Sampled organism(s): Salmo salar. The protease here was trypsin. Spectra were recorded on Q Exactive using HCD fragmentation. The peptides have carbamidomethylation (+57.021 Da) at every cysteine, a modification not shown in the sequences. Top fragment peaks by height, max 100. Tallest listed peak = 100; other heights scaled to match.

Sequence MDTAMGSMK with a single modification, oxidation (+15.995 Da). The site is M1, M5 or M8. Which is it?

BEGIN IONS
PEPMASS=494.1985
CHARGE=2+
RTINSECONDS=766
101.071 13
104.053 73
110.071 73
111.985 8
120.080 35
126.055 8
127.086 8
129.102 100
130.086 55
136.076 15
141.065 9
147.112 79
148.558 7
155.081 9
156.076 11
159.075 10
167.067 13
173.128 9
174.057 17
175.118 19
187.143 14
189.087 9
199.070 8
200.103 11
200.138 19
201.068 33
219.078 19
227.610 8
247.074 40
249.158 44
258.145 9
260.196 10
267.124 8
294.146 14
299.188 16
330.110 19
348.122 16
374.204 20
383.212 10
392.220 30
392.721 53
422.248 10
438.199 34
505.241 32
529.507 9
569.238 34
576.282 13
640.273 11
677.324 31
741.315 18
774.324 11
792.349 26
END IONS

y2 at 294.146 and y4 at 438.199 can be matched with the modification on M8, but not with it on M5. The assignment to M8 agrees with b2 at 247.074, y4 at 438.199 and y5 at 569.238, while the assignment to M1 does not. M8 carries the modification: MDTAMGSM(ox)K.

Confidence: confident, 99%
Peak labels: 104.05: imm. M | 129.10: y1-H2O | 130.09: y1-NH3 | 147.11: y1 | 219.08: a2 | 247.07: b2 | 294.15: y2 | 330.11: b3-H2O | 348.12: b3 | 374.20: y4-CH4SO | 438.20: y4 | 505.24: y5-CH4SO | 569.24: y5 | 640.27: y6 | 677.32: y7-CH4SO | 741.32: y7 | 792.35: y8-CH4SO